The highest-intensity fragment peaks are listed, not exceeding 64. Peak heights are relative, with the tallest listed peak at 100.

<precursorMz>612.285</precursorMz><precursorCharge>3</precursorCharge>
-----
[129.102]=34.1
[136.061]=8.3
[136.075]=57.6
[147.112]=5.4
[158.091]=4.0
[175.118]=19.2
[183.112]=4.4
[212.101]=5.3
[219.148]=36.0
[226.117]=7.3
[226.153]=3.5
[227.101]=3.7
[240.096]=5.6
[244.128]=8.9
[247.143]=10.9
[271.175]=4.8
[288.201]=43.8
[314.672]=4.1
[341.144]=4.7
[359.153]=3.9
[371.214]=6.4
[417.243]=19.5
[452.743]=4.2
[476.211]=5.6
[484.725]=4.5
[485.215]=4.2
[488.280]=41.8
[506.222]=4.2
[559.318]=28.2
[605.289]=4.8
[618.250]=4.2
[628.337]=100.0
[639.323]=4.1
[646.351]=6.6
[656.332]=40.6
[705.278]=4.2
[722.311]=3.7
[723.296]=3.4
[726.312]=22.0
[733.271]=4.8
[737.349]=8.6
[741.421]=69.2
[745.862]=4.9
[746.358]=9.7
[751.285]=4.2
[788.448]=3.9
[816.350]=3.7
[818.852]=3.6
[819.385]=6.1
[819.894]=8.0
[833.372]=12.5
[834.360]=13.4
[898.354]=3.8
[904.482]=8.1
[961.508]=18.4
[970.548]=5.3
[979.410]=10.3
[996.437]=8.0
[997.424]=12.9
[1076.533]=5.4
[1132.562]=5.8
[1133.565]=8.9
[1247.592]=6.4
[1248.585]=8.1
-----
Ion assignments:
175.12 y1 +R
288.20 y2 +L
417.24 y3 +E
488.28 y4 +A
559.32 y5 +A
726.31 y6 +S[Phospho]
247.14 b2 +VF
605.29 b5 +DKD
833.37 b8 +GNG
996.44 b9 +Y
158.09 y1-NH3
271.18 y2-NH3
628.34 y6-H3PO4
314.67 y6-H3PO4++
741.42 y7-H3PO4
371.21 y7-H3PO4++
904.48 y8-H3PO4
452.74 y8-H3PO4++
961.51 y9-H3PO4
1132.56 y11-H3PO4
1247.59 y12-H3PO4
745.86 y14-H3PO4++
816.35 b8-NH3
979.41 b9-NH3
219.15 a2
244.13 int DK
359.15 int DKD
506.22 int FDKD
136.08 imm(Y)
1248.59 y12-H3PO4 isotope
Likeliest peptide: VFDKDGNGYIS[Phospho]AAELR
Estimated probability: 99%
Theoretical neutral mass: 1833.8298 Da
Matched intensity: 69%
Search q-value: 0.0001
Measured neutral mass: 1833.833 Da

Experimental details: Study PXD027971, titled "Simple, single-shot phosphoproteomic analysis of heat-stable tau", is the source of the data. Species in the dataset: Macaca mulatta and Rattus norvegicus. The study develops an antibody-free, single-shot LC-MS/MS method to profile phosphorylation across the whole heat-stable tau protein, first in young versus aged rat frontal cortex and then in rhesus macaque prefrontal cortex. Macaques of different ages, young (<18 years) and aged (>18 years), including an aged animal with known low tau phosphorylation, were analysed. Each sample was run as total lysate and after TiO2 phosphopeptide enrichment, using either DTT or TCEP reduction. Sample conditions: material: dorsolateral prefrontal cortex; time: 28.6 years of age; age group: aged; extract: heat-stable fraction, TiO2 phosphopeptide enrichment. The protease used was trypsin. Note that the instrument was Q Exactive.